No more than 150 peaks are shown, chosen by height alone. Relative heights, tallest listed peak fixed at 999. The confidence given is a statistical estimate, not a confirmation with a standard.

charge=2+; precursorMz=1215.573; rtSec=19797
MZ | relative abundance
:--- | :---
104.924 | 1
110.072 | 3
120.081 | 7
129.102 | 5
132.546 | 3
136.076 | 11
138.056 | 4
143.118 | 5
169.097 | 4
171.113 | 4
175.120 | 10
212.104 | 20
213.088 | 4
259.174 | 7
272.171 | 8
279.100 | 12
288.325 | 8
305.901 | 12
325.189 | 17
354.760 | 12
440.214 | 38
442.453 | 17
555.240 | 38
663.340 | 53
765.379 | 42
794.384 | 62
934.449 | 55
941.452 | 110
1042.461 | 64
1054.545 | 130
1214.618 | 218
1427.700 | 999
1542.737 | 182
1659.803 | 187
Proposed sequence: GLYDPNIDDPFELFMSSTNVR
Probability: 90%
Also possible: none close
Modifications: none; Bonds covered: 8 of 20; Observed mass: 2429.131 Da
Peak assignments:
120.081,Imm-F
136.076,Imm-Y
143.118,a2
171.113,b2
175.120,y1
212.104,int PN
213.088,int DP
279.100,int YD
325.189,int PNI
440.214,int DPNI
555.240,int PNIDD
663.340,y6
794.384,y7
934.449,y16-NH3++
941.452,y8
1054.545,y9
1427.700,y12
1542.737,y13

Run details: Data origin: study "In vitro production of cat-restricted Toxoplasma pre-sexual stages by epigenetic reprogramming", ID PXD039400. The study covers Homo sapiens and Toxoplasma gondii RH. Sample details: strain: RH AP2XII-1 mAID / AP2XI-2 mAID; material: infected human foreskin fibroblast cells; genotype: AP2XII-1 and AP2XI-2 conditional double knockdown (auxin-inducible degron); treatment: indole-3-acetic acid (AP2 depletion); time: 48 h; medium: DMEM with 10% fetal bovine serum. Cleavage enzyme: trypsin. Instrument | Q Exactive HF.